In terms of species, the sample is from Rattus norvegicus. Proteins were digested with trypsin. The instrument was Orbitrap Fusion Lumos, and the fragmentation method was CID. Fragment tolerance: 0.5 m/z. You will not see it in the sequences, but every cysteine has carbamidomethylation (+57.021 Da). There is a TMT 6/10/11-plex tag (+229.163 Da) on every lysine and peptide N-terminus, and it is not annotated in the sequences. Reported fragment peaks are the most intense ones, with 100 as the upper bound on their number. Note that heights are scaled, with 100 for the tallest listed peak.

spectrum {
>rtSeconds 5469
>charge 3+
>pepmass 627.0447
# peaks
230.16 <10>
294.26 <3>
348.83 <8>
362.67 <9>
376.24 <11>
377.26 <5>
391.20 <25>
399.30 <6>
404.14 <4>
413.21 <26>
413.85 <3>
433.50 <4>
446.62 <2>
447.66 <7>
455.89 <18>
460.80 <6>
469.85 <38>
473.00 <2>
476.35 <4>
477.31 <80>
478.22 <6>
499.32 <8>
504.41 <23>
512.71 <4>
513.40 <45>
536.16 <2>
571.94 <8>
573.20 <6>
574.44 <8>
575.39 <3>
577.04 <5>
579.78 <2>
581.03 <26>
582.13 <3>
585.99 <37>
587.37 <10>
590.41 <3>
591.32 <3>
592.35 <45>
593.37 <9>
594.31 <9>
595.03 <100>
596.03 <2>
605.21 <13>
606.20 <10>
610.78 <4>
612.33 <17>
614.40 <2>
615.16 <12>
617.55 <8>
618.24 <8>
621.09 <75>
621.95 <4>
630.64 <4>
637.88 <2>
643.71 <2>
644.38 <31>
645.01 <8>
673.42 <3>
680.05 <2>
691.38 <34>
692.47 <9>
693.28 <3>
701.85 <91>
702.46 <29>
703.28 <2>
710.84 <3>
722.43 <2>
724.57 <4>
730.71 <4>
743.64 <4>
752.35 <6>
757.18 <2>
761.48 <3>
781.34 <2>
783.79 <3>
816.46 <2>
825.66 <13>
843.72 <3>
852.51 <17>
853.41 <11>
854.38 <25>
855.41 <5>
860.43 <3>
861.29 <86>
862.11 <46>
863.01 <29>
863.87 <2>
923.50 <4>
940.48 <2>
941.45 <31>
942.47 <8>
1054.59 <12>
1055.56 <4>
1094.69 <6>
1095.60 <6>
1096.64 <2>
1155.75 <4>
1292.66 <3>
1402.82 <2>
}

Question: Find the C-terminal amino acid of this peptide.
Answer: That is lysine (K).

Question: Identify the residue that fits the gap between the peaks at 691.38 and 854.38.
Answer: A residue mass of 163.06, that of tyrosine (Y), matches the observed gap of 163.00.

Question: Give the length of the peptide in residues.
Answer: Its length is 10 residues.

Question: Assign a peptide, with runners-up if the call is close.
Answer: KHTLSYVDTK 0.99

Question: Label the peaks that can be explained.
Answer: 362.67 b2^2+ | 376.24 y1 | 413.21 b3^2+ | 469.85 b4^2+ | 477.31 y2 | 478.22 y2 isotope | 504.41 b5-H2O^2+ | 513.40 b5^2+ | 585.99 b6-H2O^2+ | 587.37 b1 | 592.35 y3 | 593.37 y3 isotope | 595.03 b6^2+ | 621.09 precursor-H2O^3+ | 644.38 b7^2+ | 673.42 y4-H2O | 691.38 y4 | 692.47 y4 isotope | 701.85 b8^2+ | 724.57 b2 | 825.66 b3 | 854.38 y5 | 855.41 y5 isotope | 923.50 y6-H2O | 941.45 y6 | 942.47 y6 isotope | 1054.59 y7 | 1055.56 y7 isotope | 1155.75 y8 | 1292.66 y9 | 1402.82 b8

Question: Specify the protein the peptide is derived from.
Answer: Succinate dehydrogenase [ubiquinone] flavoprotein subunit, mitochondrial (Sdha, Q920L2), residues 616 to 625.